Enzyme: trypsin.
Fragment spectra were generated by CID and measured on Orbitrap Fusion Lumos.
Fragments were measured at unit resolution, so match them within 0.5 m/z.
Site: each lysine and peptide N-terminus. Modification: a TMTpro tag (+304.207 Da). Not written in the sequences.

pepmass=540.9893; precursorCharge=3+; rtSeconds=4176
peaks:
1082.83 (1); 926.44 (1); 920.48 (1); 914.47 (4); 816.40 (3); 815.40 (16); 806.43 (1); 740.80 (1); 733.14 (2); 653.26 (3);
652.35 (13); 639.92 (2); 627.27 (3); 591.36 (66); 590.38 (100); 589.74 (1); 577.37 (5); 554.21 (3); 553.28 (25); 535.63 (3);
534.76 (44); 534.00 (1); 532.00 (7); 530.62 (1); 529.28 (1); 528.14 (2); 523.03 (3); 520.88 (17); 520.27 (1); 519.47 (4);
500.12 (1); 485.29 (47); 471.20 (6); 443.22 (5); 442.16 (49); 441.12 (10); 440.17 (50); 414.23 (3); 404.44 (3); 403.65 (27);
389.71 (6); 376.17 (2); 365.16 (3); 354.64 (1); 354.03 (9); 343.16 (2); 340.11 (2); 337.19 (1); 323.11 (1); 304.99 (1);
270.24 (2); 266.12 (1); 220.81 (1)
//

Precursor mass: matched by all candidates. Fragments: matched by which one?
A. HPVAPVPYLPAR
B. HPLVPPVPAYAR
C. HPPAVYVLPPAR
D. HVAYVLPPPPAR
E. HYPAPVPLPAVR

Option C. Matching b and y ions: 9 for A, 9 for B, 18 for C, 7 for D and 6 for E.

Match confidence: confident
Marked peaks: 590.38 -> y11^2+ | 440.17 -> y4 | 442.16 -> b1 | 485.29 -> b6^2+ | 534.76 -> b7^2+ | 403.65 -> b5^2+ | 553.28 -> y5 | 815.40 -> y7 | 652.35 -> y6 | 441.12 -> y4 M+1 | 354.03 -> b4^2+ | 443.22 -> b1 M+1 | 914.47 -> y8 | 414.23 -> a1 | 554.21 -> y5 M+1 | 653.26 -> y6 M+1 | 816.40 -> y7 M+1 | 270.24 -> b2^2+